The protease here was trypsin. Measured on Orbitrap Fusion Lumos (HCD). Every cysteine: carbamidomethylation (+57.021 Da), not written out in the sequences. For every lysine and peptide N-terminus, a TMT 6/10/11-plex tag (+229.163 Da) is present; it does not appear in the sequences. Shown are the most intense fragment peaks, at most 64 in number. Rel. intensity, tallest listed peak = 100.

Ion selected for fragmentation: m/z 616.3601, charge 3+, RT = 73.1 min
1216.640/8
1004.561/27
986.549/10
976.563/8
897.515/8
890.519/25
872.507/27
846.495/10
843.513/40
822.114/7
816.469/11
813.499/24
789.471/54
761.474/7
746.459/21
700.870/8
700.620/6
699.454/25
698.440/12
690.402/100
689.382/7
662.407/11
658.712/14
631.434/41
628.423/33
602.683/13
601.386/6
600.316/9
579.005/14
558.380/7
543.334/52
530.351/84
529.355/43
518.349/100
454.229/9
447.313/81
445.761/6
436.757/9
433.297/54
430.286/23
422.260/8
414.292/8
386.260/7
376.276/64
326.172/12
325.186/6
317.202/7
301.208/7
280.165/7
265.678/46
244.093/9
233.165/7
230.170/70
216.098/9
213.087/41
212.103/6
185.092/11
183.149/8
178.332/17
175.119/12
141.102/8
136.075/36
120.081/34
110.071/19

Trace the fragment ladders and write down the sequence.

Neutral mass 1846.058 Da (precursor m/z 616.3601, 3+).

The y-ion series, read from the C-terminus, with a start of 19.018 (water plus a proton):
y1 376.276: +357.258 = K(+229.16)
y2 447.313: +71.037 = A
y3 518.349: +71.036 = A
y4 631.434: +113.085 = L/I
y5 746.459: +115.025 = D
y6 843.513: +97.054 = P
Subtract the last y ion from the whole peptide (MH+): 1003.55 = residues left unassigned

For the b series, read from the N-terminus and start from a proton (1.007):
b1 301.208: +300.201 = A with the terminal +229.16
b2 414.292: +113.084 = L/I
b3 543.334: +129.042 = E
b4 690.402: +147.068 = F
b5 789.471: +99.069 = V
b6 890.519: +101.048 = T
b7 1004.561: +114.042 = N
b9 1216.640: +212.079 = a gap consistent with D + P

With a calculated mass of 1846.061 Da, ALEFVTNPDIAAK is the matched peptide. The masses do not tell L from I, so that choice is not read from the ladders.

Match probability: 0.99
Peak annotations: y1 at 376.276, y2 at 447.313, y3 at 518.349, y4 at 631.434, y5 at 746.459, y6 at 843.513, y6^2 at 422.260, b1 at 301.208, b2 at 414.292, b3 at 543.334, b4 at 690.402, b5 at 789.471, b6 at 890.519, b7 at 1004.561, b9 at 1216.640, y2-17 at 430.286, b6-18 at 872.507, b7-18 at 986.549, a4 at 662.407, a5 at 761.474, int. PD-28 at 185.092, int. NP at 212.103, int. PD at 213.087, int. TN at 216.098, int. PDI at 326.172, imm. F at 120.081, tag ion at 230.170
Probable co-eluting peptide: SIVVANYEESIKMPINEPAPGK [z=5] - y2 at 433.297, b3 at 529.355, y3 at 530.351, y4 at 601.386, b4 at 628.423, y5 at 698.440, b6 at 813.499, b7 at 976.563